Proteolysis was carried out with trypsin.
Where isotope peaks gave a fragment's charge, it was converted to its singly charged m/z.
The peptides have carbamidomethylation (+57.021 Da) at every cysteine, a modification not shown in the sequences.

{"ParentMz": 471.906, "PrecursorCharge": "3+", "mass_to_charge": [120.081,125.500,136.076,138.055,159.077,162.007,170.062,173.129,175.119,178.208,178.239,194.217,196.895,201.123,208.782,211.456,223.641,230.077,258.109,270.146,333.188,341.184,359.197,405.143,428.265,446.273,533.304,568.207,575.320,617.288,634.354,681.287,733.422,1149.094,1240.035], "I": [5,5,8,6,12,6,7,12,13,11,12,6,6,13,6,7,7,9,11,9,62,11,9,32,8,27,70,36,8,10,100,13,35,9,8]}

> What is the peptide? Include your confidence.
1. DAAM[Oxidation]YLVTSLASR (confident)

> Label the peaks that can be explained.
* 175.119 = y1
* 333.188 = y3
* 446.273 = y4
* 223.641 = y4^2
* 533.304 = y5
* 634.354 = y6
* 733.422 = y7
* 258.109 = b3
* 405.143 = b4
* 568.207 = b5
* 681.287 = b6
* 428.265 = y4-18
* 159.077 = a2
* 173.129 = internal VT-28
* 201.123 = internal VT
* 136.076 = imm Y

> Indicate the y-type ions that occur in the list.
y1, y3, y4, y5, y6 and y7.

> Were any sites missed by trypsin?
There are none.

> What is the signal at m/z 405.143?
Identity of m/z 405.143: b4 - the first 4 residues (DAAM), charge 1+.

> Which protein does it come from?
Exportin-2 (LOC118277549, A0A9R0EWW2, Spodoptera frugiperda), residues 430 to 442 (not unique: other genes encoding it, 2).